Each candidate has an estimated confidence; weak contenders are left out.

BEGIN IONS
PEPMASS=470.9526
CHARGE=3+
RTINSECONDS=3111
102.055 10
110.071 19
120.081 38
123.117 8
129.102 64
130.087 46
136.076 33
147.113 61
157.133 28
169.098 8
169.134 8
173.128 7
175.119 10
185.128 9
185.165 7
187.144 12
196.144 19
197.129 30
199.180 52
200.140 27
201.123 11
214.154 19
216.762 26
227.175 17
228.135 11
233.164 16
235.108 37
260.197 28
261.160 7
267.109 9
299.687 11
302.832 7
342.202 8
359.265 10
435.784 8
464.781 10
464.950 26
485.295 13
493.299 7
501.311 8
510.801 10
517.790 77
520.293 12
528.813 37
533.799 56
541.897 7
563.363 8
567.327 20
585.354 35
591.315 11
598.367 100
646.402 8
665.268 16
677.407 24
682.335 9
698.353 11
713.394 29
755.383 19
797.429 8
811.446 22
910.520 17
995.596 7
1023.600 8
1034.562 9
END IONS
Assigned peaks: [(129.102, "y1-H2O"), (130.087, "y1-NH3"), (147.113, "y1"), (214.154, "a2"), (260.197, "y2"), (359.265, "y3"), (464.781, "y8 2+"), (464.950, "precursor-H2O 3+"), (517.790, "b9-H2O 2+"), (520.293, "y9-NH3 2+"), (528.813, "y9 2+"), (567.327, "b10-H2O 2+"), (585.354, "y10 2+")]
Proposed peptide: QLIQRLNADVLK
Est. probability: 99%
Modifications: none; Molecular formula: C62H111N19O18; Calculated monoisotopic mass: 1409.8354 Da; Mass error: +0.4 ppm; Backbone bonds with an ion: 6 of 11; Protein match: GTPase-activating protein and VPS9 domain-containing protein 1 (Gapvd1, Q6PAR5); Protein positions: 25-36; Taxon: Mus musculus; Precursor neutral mass: 1409.836 Da

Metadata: The sample under study is from Mus musculus. Experimental condition: strain: NRAS-mutated mouse melanoma cells; material: cultured melanoma cells; medium: HAM F-12 with 10% fetal bovine serum; extract: anti-ARAF immunoprecipitation, on-bead tryptic digest. Digestion of the proteins employed trypsin. Acquired on Q Exactive HF-X with HCD.